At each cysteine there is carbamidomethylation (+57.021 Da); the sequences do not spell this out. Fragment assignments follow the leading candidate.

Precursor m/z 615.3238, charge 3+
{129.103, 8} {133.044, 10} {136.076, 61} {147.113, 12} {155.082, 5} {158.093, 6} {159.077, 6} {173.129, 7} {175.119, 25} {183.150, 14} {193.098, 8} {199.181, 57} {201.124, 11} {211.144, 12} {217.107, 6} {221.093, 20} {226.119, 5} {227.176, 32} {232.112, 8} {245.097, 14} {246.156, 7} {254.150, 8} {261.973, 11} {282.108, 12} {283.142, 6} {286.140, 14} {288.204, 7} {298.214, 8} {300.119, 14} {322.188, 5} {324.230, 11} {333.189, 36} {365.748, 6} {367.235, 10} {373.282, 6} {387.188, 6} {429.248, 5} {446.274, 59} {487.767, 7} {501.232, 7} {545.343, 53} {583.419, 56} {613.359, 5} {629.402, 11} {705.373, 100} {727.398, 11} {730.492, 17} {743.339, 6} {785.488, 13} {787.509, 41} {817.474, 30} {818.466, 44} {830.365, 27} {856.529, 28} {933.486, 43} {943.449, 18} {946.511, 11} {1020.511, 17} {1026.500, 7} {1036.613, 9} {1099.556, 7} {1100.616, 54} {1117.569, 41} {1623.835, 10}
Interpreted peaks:
175.119: y1 +R
246.156: y2 +A
333.189: y3 +S
446.274: y4 +I
545.343: y5 +V
705.373: y6 +C
818.466: y7 +I
933.486: y8 +D
1020.511: y9 +S
1117.569: y10 +P
227.176: b2 +II
298.214: b3 +A
613.359: b6 +SID
727.398: b7 +N
158.093: y1-17
429.248: y4-17
1099.556: y10-18
367.235: b4-18
199.181: a2
159.077: internal AS
173.129: internal SI-28
201.124: internal SI
282.108: internal PSD-18
300.119: internal PSD
387.188: internal ASID
133.044: imm(C(cam))
Candidate: IIASIDNPSDICVISAR
Certainty: 99%
Precursor mass error: -0.7 ppm
Bonds covered: 13 of 16
Protein: Small ribosomal subunit protein uS2 (RPS0, A0A8S8ZKC6)
Protein's organism: Sordaria macrospora
Stretches of unproven order: S4-D6

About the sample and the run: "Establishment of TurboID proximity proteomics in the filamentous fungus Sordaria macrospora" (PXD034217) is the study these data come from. This one is from Sordaria macrospora. Sample conditions: material: mycelium; medium: Sordaria Westergaard's medium with 50 nM biotin and 40 mg/L arginine; time: 4 days growth; treatment: biotin boost 10 µM, 30 min; extract: biotin affinity purification (Strep-Tactin). Proteins were cut into peptides with trypsin. The peptides were measured on Q Exactive HF. Note that fragments of known charge are reported as if singly charged.